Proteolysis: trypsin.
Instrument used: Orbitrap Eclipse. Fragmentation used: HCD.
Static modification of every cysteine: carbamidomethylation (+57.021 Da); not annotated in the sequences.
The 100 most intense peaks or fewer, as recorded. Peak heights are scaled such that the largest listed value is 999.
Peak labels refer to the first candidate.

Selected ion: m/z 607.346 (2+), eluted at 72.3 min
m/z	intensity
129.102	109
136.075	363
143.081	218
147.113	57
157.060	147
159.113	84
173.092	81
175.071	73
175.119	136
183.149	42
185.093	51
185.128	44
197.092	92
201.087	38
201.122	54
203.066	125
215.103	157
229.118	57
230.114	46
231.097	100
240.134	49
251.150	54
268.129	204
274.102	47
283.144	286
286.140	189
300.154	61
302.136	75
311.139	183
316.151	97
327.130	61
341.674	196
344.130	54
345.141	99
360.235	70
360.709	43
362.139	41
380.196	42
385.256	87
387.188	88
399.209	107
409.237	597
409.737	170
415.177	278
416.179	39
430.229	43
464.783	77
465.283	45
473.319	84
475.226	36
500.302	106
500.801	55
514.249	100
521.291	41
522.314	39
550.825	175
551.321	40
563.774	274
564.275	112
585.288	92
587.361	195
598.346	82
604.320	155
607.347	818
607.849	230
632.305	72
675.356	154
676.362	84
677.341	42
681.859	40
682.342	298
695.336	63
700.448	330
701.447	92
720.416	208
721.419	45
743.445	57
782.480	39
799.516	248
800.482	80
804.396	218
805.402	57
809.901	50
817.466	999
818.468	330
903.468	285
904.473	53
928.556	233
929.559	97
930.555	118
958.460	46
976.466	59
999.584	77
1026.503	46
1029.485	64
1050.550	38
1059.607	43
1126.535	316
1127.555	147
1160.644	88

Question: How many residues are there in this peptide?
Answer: Peptide length = 11 residues.

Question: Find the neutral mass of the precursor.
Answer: M = (m/z − 1.00728) × 2 = 1212.677 Da.

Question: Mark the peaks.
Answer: 129.10 y1-H2O, 147.11 y1, 197.09 b2-H2O, 215.10 b2, 268.13 b3-H2O, 286.14 b3, 300.15 int. AEV, 302.14 int. TAE, 360.24 y3, 387.19 a4, 415.18 b4, 416.18 b4 isotope, 464.78 y8++, 465.28 y8++ isotope, 473.32 y4, 500.30 y9++, 500.80 y9++ isotope, 514.25 b5, 550.83 y10++, 587.36 y5, 598.35 precursor-H2O++, 607.35 precursor++, 607.85 precursor++ isotope, 700.45 y6, 701.45 y6 isotope, 782.48 y7-NH3, 799.52 y7, 928.56 y8, 929.56 y8 isotope, 999.58 y9, 1050.55 b10-NH3

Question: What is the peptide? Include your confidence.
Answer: [Acetyl]-ATAEVLNIGRK (99%)
Likely interfering peptide: AASDIAMTELPPTHPIR/3 at m/z 607.32, with 143.08 b2, 175.12 y1, 230.11 b3, 345.14 b4, 385.26 y3, 522.31 y4, 720.42 y6, 817.47 y7, 930.56 y8, 1160.64 y10